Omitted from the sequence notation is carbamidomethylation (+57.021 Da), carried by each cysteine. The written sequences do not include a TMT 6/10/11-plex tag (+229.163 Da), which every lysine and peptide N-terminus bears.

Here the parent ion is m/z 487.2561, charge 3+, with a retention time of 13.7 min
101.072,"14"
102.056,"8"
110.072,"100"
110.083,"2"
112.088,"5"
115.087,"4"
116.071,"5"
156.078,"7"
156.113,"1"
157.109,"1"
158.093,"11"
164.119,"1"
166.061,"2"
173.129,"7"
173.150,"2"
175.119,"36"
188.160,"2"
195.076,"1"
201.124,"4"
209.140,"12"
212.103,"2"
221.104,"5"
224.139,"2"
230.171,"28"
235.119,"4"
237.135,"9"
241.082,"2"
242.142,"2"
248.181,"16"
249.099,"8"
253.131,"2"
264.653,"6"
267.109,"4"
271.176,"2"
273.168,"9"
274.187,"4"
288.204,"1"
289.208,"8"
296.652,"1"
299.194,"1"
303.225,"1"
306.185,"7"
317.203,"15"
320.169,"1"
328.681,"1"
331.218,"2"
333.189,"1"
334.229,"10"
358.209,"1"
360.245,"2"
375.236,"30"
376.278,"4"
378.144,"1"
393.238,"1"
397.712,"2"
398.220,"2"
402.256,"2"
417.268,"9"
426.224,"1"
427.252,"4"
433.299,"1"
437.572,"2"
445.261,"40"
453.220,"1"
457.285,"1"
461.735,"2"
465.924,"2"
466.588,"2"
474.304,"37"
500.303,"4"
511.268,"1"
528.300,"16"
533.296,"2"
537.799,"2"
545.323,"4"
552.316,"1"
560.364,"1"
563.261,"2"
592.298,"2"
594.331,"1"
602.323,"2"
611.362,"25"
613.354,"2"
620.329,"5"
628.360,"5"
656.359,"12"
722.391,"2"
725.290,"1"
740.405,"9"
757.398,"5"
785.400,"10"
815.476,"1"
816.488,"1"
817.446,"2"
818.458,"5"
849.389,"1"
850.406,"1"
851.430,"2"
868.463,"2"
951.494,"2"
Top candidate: SQM[+15.9949]QEHVSLR (99%)
PTMs: oxidation on M3
Elemental formula: C57[13C]4H103N18[15N]O20S
Monoisotopic mass: 1458.7452 Da
Mass error: +0.9 ppm
Matched intensity: 73%
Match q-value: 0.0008
Measured neutral mass: 1458.746 Da
Peak assignments:
m/z 101.072: imm(Q)
m/z 102.056: imm(E)
m/z 110.072: imm(H)
m/z 112.088: imm(R-NH3)
m/z 157.109: y1-H2O
m/z 158.093: y1-NH3
m/z 173.129: internal SL-CO
m/z 175.119: y1
m/z 201.124: internal SL
m/z 209.140: internal HV-CO
m/z 230.171: whole tag
m/z 237.135: internal HV
m/z 249.099: internal EH-H2O
m/z 267.109: internal EH
m/z 271.176: y2-NH3
m/z 288.204: y2
m/z 289.208: a1
m/z 306.185: y5(2+)
m/z 317.203: b1
m/z 358.209: y3-NH3
m/z 375.236: y3
m/z 417.268: a2
m/z 426.224: y7-NH3(2+)
m/z 427.252: b2-H2O
m/z 445.261: b2
m/z 465.924: p-CH4SO(3+)
m/z 474.304: y4
m/z 528.300: b3-CH4SO
m/z 592.298: b3
m/z 594.331: y5-NH3
m/z 611.362: y5
m/z 656.359: b4-CH4SO
m/z 722.391: y6-H2O
m/z 740.405: y6
m/z 785.400: b5-CH4SO
m/z 851.430: y7-NH3
m/z 868.463: y7

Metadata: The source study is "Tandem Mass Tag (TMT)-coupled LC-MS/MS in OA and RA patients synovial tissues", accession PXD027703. Sample: Homo sapiens. Recorded for this sample: run type: fraction series; material: synovial tissue; mixed groups: rheumatoid arthritis pools and osteoarthritis pools; extract: high pH reversed-phase peptide fraction. Digested with trypsin. The fragmentation method was HCD, and the measurements were made on Q Exactive.